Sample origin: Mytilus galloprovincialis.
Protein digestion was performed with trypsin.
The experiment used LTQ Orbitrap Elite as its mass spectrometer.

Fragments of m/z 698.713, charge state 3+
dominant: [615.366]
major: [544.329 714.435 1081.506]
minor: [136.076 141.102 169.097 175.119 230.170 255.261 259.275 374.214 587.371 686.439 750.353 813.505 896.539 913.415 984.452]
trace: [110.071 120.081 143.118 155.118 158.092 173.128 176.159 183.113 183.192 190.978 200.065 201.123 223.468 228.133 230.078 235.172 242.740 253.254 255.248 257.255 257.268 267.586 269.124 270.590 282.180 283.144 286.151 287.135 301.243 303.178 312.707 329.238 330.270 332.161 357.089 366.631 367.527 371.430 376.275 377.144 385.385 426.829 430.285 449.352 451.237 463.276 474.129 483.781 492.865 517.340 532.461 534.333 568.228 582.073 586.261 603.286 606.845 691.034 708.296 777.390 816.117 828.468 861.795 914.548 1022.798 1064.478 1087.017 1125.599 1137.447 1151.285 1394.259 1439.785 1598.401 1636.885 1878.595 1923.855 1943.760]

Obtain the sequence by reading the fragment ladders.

From precursor m/z 698.713 and charge 3+, the neutral mass comes to 2093.117 Da.

Stepping through the y ions from the C-terminus, beginning from water plus a proton (19.018):
y1 175.119: +156.101 = R
y2 303.178: +128.059 = Q
y3 374.214: +71.036 = A
y5 603.286: +229.072 = tentatively D + N, order unknown
y6 750.353: +147.067 = F
y7 913.415: +163.062 = Y
y8 984.452: +71.037 = A
y9 1081.506: +97.054 = P
Step from the last y ion to MH+: 1012.62 = residues not identified by this step

b ladder, starting at 1.007 for a proton, read from the N-terminus:
b1 329.238: +328.231 = V with the terminal +229.16
b2 430.285: +101.047 = T
b3 544.329: +114.044 = N
b4 615.366: +71.037 = A
b5 714.435: +99.069 = V
b6 813.505: +99.070 = V
b7 914.548: +101.043 = T

Across the two ladders, b 914.548 to the complement of y 1081.506: 99.08 = V

Together the steps give [+229.1629]-VTNAVVTVPAYF<229.072>AQR, with each open stretch written as its mass.

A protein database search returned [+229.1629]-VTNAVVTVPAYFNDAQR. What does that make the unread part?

229.072: ND, 229.070 by calculation
Peptide mass: 2093.111 Da (calculated).

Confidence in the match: confident, 99%
Marked peaks: {"615.366": "b4", "1081.506": "y9", "714.435": "b5", "544.329": "b3", "587.371": "a4", "169.097": "internal PA", "913.415": "y7", "374.214": "y3", "896.539": "b7-H2O", "984.452": "y8", "141.102": "internal PA-CO", "813.505": "b6", "136.076": "imm. Y", "750.353": "y6", "686.439": "a5", "230.170": "whole tag", "175.119": "y1", "332.161": "internal PAY", "120.081": "imm. F", "329.238": "b1", "173.128": "internal VT-CO", "1064.478": "y9-NH3", "430.285": "b2", "183.113": "internal VT-H2O", "914.548": "b7", "201.123": "internal VT", "158.092": "y1-NH3", "301.243": "a1", "603.286": "y5", "377.144": "internal FND", "586.261": "y5-NH3", "286.151": "y2-NH3", "303.178": "y2", "708.296": "internal PAYFND", "287.135": "internal TNA", "269.124": "internal TNA-H2O", "230.078": "internal ND"}